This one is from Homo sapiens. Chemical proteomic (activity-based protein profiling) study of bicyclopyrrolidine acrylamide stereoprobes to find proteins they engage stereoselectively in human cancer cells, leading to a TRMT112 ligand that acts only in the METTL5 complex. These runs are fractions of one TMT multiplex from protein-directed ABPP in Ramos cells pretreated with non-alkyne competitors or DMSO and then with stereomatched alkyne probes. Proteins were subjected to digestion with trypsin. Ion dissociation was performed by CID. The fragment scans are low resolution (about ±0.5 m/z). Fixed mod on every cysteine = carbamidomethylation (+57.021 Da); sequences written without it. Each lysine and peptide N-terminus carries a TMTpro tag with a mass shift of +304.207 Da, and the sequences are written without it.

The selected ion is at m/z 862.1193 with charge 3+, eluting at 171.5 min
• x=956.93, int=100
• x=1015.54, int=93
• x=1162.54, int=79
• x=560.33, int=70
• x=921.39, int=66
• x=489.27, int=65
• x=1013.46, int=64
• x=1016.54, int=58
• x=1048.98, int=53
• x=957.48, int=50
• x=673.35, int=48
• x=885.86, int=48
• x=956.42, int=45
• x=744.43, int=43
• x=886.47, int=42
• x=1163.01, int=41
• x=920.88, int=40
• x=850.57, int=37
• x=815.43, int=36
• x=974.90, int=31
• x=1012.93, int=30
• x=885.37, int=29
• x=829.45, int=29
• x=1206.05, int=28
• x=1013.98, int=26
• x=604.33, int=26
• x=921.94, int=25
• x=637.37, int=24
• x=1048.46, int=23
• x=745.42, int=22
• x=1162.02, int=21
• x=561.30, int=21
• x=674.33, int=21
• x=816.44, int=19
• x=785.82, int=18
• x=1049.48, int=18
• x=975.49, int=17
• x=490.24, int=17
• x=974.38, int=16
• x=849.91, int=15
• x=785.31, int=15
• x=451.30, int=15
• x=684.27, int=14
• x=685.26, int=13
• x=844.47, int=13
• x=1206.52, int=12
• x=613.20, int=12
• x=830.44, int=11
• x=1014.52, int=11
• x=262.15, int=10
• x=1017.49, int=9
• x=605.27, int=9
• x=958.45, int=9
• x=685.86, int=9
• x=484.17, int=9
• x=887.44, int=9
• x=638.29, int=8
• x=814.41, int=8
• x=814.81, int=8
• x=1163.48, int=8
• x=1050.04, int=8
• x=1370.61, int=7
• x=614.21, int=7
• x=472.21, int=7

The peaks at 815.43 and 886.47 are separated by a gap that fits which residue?
Gap: 71.04 | Match: alanine (A) | Residue mass: 71.04

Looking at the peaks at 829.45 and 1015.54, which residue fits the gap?
The observed gap, 186.09, agrees with the residue mass of tryptophan (W), 186.08.

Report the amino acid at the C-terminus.
Arginine, symbol R.

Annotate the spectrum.
262.15 is y2 +SR | 560.33 is y5 +ANL | 673.35 is y6 +L | 744.43 is y7 +A | 815.43 is y8 +A | 886.47 is y9 +A | 957.48 is y10 +A | 785.82 is y15(2+) | 604.33 is b3 +ALD | 829.45 is b5 +PQ | 1015.54 is b6 +W | 814.41 is b11(2+) | 849.91 is b12(2+) +A | 885.86 is b13(2+) +A | 921.39 is b14(2+) +A | 956.93 is b15(2+) +A | 1013.46 is b16(2+) +L | 1162.54 is b19(2+) +ANL | 1206.05 is b20(2+) +S | 472.21 is y4-17 | 489.27 is y4 or b2 | 1048.46 is y19(2+) or b17(2+) | 561.30 is y5 13C | 605.27 is b3 13C | 674.33 is y6 13C | 745.42 is y7 13C | 816.44 is y8 13C | 830.44 is b5 13C | 887.44 is y9 13C | 958.45 is y10 13C | 1016.54 is b6 13C

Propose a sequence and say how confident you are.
{"ALDPQWPWAEEAAAALANLSR": "secure"}

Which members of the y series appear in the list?
y2, y5, y6, y7, y8, y9, y10 and y15.

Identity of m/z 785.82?
The signal at m/z 785.82 corresponds to y15(2+), namely the last 15 residues (PWAEEAAAALANLSR), charge 2+.